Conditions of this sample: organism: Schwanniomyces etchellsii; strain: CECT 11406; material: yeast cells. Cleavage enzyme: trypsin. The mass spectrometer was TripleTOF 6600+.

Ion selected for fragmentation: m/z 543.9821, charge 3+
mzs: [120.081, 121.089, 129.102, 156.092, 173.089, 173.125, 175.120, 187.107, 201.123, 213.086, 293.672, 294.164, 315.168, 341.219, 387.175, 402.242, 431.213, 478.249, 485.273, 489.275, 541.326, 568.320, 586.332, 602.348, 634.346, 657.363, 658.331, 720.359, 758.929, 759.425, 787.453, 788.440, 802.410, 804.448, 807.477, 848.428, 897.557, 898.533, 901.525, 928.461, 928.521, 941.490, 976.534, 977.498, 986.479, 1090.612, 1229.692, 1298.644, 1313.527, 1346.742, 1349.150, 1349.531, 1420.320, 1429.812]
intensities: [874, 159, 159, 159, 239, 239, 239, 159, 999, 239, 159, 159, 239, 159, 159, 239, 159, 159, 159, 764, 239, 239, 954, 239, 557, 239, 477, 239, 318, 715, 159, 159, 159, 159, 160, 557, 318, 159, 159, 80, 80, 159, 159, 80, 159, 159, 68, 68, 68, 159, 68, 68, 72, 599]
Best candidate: ISVQLLKDFPSVGAR, 0.99
PTMs: none
Molecular formula: C74H124N20O21
Theoretical neutral mass: 1628.9250 Da
Error: -0.3 ppm
Share of listed intensity explained: 55%
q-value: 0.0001
Peak annotations: 201.123 b2+, 586.332 y6+, 120.081 immonium F, 489.275 y5+, 1429.812 y13+, 848.428 y8+, 758.929 y14++, 897.557 b8+, 173.125 a2+, 175.120 y1+, 315.168 int SVQ, 402.242 y4+, 541.326 b5+, 568.320 y6-H2O+, 657.363 y12-NH3++, 187.107 int SV, 293.672 y6++, 341.219 int VQL, 976.534 y9+